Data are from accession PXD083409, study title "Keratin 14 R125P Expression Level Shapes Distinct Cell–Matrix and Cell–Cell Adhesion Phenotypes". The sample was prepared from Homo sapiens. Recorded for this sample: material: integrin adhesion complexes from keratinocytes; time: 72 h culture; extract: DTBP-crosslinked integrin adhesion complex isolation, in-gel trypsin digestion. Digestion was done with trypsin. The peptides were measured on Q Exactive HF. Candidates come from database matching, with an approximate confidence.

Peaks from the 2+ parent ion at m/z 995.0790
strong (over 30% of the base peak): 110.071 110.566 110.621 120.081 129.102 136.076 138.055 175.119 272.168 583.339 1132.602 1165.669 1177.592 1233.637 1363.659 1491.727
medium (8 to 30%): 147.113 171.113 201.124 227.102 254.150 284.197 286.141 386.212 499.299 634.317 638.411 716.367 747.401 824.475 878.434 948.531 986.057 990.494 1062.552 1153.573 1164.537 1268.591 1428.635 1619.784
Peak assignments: y1 +R = 175.119, y2 +P = 272.168, y5 +PLR = 638.411, y10 = 1165.669, y10++ = 583.339, b2 +LG = 171.113, b3 +L = 284.197, y8-NH3 = 948.531, int. GLD = 286.141
Rank 1: LGLLAAGLDSLPTEPLRPR (90%)
PTMs: none
Theoretical neutral mass: 1988.1419 Da
Backbone bonds with an ion: 6 of 18
Observed mass: 1988.143 Da
Order not fixed by the main ion series: L1-G2, L4-D9, S10-E14, P15-R17